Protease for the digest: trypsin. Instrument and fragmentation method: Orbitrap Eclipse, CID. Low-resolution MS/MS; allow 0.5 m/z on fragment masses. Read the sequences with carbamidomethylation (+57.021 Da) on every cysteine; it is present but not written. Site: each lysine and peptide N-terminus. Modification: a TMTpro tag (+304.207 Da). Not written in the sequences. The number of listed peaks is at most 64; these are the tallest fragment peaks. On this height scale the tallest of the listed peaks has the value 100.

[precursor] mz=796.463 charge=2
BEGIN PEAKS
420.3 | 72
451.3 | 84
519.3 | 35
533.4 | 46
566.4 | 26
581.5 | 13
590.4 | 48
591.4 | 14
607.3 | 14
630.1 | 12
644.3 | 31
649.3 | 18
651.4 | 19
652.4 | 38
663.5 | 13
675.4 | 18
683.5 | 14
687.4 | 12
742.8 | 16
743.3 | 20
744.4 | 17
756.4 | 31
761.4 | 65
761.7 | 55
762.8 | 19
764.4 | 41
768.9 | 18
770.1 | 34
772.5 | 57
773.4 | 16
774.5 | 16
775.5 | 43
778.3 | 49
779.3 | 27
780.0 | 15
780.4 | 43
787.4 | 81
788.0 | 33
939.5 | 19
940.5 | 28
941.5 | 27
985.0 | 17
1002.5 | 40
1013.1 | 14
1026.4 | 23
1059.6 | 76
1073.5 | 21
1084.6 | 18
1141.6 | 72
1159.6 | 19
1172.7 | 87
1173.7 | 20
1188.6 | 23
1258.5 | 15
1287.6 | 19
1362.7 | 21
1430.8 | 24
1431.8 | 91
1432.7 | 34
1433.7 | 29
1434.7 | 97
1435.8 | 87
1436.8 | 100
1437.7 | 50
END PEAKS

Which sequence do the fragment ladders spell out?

With m/z 796.463 and charge 2+, the precursor has a neutral mass of 1590.911 Da.

From a start of water plus a proton (19.018), the y ions read from the C-terminal end:
y1 451.3: +432.3 = K(+304.21)
y2 566.4: +115.1 = D
y? 1002.5: +436.1 = a stretch that the mass alone does not identify
y? 1059.6: +57.1 = G
y? 1172.7: +113.1 = L/I
Between the last y ion and the whole peptide (MH+): 419.2 = D with the terminal +304.21

Here is the b series, read from the N-terminus and starting from a proton (1.007):
b1 420.3: +419.3 = D with the terminal +304.21
b2 533.4: +113.1 = L/I
b3 590.4: +57.0 = G
b4 687.4: +97.0 = P
b? 1026.4: +339.0 = a stretch that the mass alone does not identify
b? 1141.6: +115.2 = D
The last b ion falls 432.3 short of MH+ minus water, which corresponds to K(+304.21)

That gives DLGP{339.0}DK; these steps do not settle the rest. Any L could be I.

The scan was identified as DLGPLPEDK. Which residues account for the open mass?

LPE weighs 339.179, for the gap of 339.0.
Whole peptide: calculated 1590.911 Da, measured 1590.911.

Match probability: 0.99
Peaks accounted for:
y1	451.3
y2	566.4
y6	1002.5
y7	1059.6
y8	1172.7
b1	420.3
b2	533.4
b3	590.4
b4	687.4
b7	1026.4
b8	1141.6
p-H2O++	787.4
b3 13C	591.4
y8 13C	1173.7